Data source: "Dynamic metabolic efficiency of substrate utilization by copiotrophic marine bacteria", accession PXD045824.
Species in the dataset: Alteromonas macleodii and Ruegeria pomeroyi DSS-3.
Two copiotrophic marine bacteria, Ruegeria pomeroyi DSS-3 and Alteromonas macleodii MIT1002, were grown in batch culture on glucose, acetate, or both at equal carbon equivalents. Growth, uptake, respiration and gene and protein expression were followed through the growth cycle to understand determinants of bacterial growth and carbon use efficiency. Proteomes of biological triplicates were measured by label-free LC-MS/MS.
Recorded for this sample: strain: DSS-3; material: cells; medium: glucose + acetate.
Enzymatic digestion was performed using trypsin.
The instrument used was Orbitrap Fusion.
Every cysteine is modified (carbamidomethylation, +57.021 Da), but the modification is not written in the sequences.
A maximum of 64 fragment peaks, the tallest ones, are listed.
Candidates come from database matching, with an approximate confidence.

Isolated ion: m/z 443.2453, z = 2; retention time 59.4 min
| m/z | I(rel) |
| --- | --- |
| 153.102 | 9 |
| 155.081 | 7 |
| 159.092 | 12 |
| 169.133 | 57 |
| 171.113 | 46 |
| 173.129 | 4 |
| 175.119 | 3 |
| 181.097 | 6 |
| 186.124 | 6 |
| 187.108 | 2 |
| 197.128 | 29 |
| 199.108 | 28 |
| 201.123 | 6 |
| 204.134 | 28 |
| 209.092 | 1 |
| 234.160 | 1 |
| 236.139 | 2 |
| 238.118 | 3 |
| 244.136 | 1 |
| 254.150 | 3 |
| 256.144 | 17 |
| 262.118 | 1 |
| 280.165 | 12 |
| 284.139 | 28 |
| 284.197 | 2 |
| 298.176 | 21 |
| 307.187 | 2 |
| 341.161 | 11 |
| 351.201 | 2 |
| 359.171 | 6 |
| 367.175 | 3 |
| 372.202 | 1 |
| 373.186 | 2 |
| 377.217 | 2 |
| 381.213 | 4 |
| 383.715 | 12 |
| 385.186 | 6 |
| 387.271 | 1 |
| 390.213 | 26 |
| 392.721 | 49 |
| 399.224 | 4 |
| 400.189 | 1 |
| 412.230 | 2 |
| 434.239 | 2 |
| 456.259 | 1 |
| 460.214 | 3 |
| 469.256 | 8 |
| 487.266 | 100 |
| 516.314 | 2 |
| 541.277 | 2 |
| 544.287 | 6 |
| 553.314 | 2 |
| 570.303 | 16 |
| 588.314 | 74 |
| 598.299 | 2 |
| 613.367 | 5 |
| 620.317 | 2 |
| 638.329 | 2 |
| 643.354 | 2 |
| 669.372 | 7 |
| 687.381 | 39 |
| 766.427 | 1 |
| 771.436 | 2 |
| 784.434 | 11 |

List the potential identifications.
TPVTPWGK - 0.99

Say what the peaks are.
487.266 y4; 588.314 y5; 169.133 internal PV-CO; 392.721 y7++; 171.113 a2; 687.381 y6; 197.128 internal PV; 199.108 b2; 204.134 y2; 284.139 internal PW; 390.213 y3; 298.176 b3; 256.144 internal PW-CO; 570.303 y5-H2O; 159.092 imm(W); 383.715 y7-H2O++; 280.165 b3-H2O; 784.434 y7; 341.161 internal PWG; 469.256 y4-H2O; 669.372 y6-H2O; 385.186 internal TPW; 201.123 internal VT; 181.097 b2-H2O; 186.124 y2-H2O; 399.224 b4; 173.129 internal VT-CO; 381.213 b4-H2O; 367.175 internal TPW-H2O; 434.239 parent-H2O++; 187.108 y2-NH3; 373.186 y3-NH3; 638.329 internal PVTPWG; 244.136 y4++; 766.427 y7-H2O; 372.202 y3-H2O

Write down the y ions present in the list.
y2, y3, y4, y5, y6 and y7.

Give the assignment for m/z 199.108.
m/z: 199.108 | Ion: b2 | Description: the first 2 residues (TP), charge 1+

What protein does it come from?
Large ribosomal subunit protein uL2 (rplB, Q5LW59, Ruegeria pomeroyi), residues 244 to 251.